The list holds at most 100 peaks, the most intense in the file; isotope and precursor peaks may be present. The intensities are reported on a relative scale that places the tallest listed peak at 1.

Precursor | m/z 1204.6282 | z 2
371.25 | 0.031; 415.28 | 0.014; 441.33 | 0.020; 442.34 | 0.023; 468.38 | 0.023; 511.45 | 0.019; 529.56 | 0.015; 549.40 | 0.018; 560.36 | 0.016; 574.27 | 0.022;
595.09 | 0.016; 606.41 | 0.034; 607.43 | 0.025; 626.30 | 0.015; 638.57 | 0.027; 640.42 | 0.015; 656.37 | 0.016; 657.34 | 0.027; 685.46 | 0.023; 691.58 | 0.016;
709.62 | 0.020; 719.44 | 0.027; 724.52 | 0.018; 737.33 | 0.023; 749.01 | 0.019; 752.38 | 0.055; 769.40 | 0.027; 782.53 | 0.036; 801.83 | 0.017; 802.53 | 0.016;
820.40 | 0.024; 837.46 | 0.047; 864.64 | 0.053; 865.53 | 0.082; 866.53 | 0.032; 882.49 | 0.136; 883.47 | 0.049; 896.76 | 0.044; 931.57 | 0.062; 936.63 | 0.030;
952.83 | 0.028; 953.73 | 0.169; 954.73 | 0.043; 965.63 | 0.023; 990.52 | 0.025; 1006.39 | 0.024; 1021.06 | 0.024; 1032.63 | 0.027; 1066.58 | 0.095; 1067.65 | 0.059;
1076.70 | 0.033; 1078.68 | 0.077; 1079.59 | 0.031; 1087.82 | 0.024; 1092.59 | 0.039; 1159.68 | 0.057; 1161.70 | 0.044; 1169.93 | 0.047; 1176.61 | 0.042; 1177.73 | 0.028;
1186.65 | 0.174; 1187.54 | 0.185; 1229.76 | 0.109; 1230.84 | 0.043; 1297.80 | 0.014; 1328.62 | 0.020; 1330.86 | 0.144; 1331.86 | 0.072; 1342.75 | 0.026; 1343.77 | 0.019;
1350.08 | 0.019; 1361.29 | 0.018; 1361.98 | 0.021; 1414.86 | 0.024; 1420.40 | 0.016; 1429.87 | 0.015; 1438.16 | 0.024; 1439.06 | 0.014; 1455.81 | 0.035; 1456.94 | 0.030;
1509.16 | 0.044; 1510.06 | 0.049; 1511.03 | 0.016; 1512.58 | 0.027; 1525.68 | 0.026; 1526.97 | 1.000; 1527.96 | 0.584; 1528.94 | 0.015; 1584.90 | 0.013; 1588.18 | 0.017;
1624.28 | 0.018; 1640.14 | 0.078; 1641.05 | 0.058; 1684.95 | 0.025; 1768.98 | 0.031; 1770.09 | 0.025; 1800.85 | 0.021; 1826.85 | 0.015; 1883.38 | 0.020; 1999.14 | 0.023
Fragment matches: 638.57 y(5); 640.42 b(5); 752.38 b(6)-17; 769.40 b(6); 782.53 y(7); 864.64 b(7)-18; 865.53 b(7)-17; 866.53 b(7)-17 isotope; 882.49 b(7); 883.47 b(7) isotope; 896.76 y(8); 936.63 y(9)-17; 953.73 y(9); 954.73 y(9) isotope; 1066.58 y(10); 1067.65 y(10) isotope; 1078.68 b(9); 1079.59 b(9) isotope; 1087.82 y(19)^2; 1161.70 b(10)-18; 1229.76 y(11); 1230.84 y(11) isotope; 1330.86 y(12); 1331.86 y(12) isotope; 1342.75 b(11); 1343.77 b(11) isotope; 1455.81 b(12); 1456.94 b(12) isotope; 1526.97 y(14); 1527.96 y(14) isotope; 1640.14 y(15); 1641.05 y(15) isotope
Peptide: YAYQNEIPVTYLGNGSNIIIR(+10.01), near certain, 99%
Modifications: a heavy SILAC label on R21; Elemental formula: C103[13C]6H168N24[15N]4O33; Calculated mass: 2407.2411 Da; Matched intensity: 63%; Cleavages seen: 11 of 20; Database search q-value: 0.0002; Source protein: UDP-N-acetylenolpyruvoylglucosamine reductase (murB, A6QF47); Protein positions: 55-75; Order not fixed by the main ion series: Y1-A2, Y3-N5, P8-V9, G15-S16, N17-R21

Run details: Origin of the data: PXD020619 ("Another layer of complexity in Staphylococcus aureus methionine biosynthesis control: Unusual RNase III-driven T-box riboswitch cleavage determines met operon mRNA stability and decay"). The material is from Staphylococcus aureus subsp. aureus str. Newman. Conditions of this sample: strain: Newman; material: cells; medium: chemically defined medium without methionine; treatment: methionine addition after methionine deprivation; dose: 10 mM methionine. The peptides result from digestion with trypsin. Fragments were measured at unit resolution, so match them within 0.5 m/z.